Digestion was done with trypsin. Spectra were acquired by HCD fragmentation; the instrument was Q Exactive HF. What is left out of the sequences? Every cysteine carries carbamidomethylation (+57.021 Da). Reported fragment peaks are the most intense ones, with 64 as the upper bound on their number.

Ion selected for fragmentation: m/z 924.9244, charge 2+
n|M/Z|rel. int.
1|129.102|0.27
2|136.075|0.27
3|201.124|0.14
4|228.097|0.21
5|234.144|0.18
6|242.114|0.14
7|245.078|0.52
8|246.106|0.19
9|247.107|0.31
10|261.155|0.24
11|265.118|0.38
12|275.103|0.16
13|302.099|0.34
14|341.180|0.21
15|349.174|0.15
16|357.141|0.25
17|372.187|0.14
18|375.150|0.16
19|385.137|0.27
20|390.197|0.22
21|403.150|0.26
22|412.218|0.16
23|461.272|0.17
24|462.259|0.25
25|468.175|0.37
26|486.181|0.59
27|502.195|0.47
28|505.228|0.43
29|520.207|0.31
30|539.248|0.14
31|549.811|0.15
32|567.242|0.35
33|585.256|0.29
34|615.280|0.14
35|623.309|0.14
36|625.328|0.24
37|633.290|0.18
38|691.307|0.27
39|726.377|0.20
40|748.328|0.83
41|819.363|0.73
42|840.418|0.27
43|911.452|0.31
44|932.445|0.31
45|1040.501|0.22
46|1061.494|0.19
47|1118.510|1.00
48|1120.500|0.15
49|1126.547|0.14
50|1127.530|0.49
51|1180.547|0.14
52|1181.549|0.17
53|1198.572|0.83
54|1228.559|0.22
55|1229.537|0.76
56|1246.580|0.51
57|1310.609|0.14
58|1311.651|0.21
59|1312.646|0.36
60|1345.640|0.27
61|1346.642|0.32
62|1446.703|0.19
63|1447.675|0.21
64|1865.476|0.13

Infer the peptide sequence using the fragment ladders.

Precursor m/z 924.9244 at 2+ works out to 1847.834 Da neutral mass.

y series from the C-terminal end, starting value H2O + H+ (19.018):
y2 261.155: +242.137 = a gap consistent with E + L/I, or K + N
y3 390.197: +129.042 = E
y4 505.228: +115.031 = D
y5 691.307: +186.079 = W
y6 748.328: +57.021 = G
y7 819.363: +71.035 = A
y8 932.445: +113.082 = L/I
y9 1061.494: +129.049 = E
y10 1118.510: +57.016 = G
y11 1246.580: +128.070 = Q
y12 1345.640: +99.060 = V
y13 1446.703: +101.063 = T
The whole peptide (MH+) lies 402.14 above the last y ion, matching unidentified residues

b ladder as read from the N-terminus, with a proton (1.007) as the base:
b2 245.078: +244.071 = a gap consistent with D + E, or M(+15.99) + P
b3 302.099: +57.021 = G
b4 403.150: +101.051 = T

Reading, N- to C-terminus: [gap 244.071]GTTVQGELAGWDE[gap 242.137] (unresolved stretches are given as masses). Mass does not tell L from I, so L stands for either.

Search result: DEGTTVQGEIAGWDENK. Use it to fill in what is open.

The gap of 244.071 is DE, calculated 244.070.
The gap of 242.137 is NK, calculated 242.138.
Total: 1847.817 Da calculated, 1847.834 Da from the precursor.

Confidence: highly likely
Peaks accounted for: 261.16 y2; 390.20 y3; 505.23 y4; 691.31 y5; 748.33 y6; 819.36 y7; 932.45 y8; 1061.49 y9; 1118.51 y10; 1246.58 y11; 1345.64 y12; 1446.70 y13; 245.08 b2; 302.10 b3; 403.15 b4; 129.10 y1-H2O; 372.19 y3-H2O; 1228.56 y11-H2O; 1229.54 y11-NH3; 615.28 y11-NH3 2+; 385.14 b4-H2O; 486.18 b5-H2O; 585.26 b6-H2O; 375.15 a4; 201.12 internal-TV; 1346.64 y12 M+1